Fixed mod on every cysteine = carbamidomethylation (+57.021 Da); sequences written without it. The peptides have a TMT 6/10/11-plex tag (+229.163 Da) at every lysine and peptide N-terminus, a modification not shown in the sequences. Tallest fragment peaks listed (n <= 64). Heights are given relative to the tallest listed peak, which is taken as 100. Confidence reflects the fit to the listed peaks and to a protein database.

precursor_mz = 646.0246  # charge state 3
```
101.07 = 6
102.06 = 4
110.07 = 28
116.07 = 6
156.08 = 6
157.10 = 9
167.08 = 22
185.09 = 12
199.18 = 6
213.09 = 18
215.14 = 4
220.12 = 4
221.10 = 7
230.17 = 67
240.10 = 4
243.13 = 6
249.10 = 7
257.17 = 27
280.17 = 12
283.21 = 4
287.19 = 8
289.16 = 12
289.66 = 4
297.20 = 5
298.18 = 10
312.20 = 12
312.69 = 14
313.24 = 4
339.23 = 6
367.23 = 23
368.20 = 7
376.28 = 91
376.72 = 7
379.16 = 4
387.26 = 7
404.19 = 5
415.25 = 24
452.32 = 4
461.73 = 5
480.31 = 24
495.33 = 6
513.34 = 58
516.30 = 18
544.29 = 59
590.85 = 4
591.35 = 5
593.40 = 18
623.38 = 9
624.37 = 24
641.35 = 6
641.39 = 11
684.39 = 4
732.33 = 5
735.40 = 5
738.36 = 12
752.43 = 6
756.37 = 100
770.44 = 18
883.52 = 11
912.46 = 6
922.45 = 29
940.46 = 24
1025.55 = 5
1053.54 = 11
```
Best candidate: GQEPDPSLLEQHK
Probability: 99%
Bonds covered: 11 of 12
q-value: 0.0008
Protein: Pre-B-cell leukemia transcription factor-interacting protein 1 (Pbxip1, Q3TVI8)
Location: 373-385
Protein's organism: Mus musculus
Measured neutral mass: 1935.052 Da
Order not fixed by the main ion series: P6-S7
Fragment annotation: immonium Q 101.07; immonium E 102.06; immonium H 110.07; int PS-CO 157.10; int PS-H2O 167.08; int PS 185.09; int PD 213.09; int LE-CO 215.14; whole tag 230.17; int LE 243.13; y2++ 257.17; int PSL-H2O 280.17; b1 287.19; int PSL 298.18; y3-NH3++ 312.69; y1 376.28; y4-H2O++ 376.72; a2 387.26; b2 415.25; y2-H2O 495.33; y2 513.34; a3 516.30; b3 544.29; y8++ 590.85; y8++ 13C 591.35; y3-H2O 623.38; y3-NH3 624.37; b4 641.35; y3 641.39; b5-H2O 738.36; y4-H2O 752.43; b5 756.37; y4 770.44; y5 883.52; a7 912.46; b7-H2O 922.45; b7 940.46; a8 1025.55; b8 1053.54

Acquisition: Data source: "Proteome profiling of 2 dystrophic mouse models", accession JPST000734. Species sampled: Mus musculus. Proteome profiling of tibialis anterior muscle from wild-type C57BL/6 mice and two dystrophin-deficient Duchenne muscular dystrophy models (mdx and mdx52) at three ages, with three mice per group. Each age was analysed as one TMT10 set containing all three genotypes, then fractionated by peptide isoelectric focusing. Sample details: strain: C57BL/6 background; material: tibialis anterior muscle; health: mixed: healthy and Duchenne muscular dystrophy models; time: 80 weeks of age; multiplexed genotypes: wild type, mdx, mdx52 (3 mice each); fraction: IEF fraction 54. The proteins had been digested by trypsin. Peptides were fragmented with HCD and the spectra were recorded on Q Exactive.